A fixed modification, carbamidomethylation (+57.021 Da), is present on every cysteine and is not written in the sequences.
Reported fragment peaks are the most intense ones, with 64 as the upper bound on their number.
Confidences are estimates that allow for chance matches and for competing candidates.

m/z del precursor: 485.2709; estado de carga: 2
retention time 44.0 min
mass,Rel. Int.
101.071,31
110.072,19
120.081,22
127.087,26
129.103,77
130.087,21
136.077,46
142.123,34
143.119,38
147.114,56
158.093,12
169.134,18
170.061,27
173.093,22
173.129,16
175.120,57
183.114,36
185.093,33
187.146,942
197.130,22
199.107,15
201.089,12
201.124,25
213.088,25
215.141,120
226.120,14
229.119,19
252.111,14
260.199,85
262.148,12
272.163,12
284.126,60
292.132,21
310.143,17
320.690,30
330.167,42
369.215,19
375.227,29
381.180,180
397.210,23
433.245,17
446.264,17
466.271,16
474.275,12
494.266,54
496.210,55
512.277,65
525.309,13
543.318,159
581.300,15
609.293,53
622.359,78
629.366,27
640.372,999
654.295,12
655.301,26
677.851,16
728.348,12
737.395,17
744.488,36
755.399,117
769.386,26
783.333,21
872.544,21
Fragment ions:
  129.103 y1-H2O
  130.087 y1-NH3
  147.114 y1
  185.093 DP-CO internal
  187.146 a2
  197.130 b2-H2O
  201.124 ID-CO internal
  213.088 DP internal
  215.141 b2
  229.119 ID internal
  260.199 y2
  272.163 y5^2+
  284.126 PAD internal
  310.143 DPP internal
  320.690 y6^2+
  330.167 b3
  375.227 y3
  381.180 DPPA internal
  397.210 PADI internal
  446.264 y4
  494.266 PPADI internal
  525.309 y5-H2O
  543.318 y5
  622.359 y6-H2O
  640.372 y6
  737.395 y7-H2O
  755.399 y7
Rank 1: TIDPPADIK (0.99)
Mods: none; Theoretical neutral mass: 968.5179 Da; Error: +9.7 ppm; Explained intensity: 78%; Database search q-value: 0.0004; Measured neutral mass: 968.527 Da

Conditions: The sample was digested using trypsin. The peptide ions were fragmented by HCD; the mass spectrometer was Orbitrap Fusion Lumos.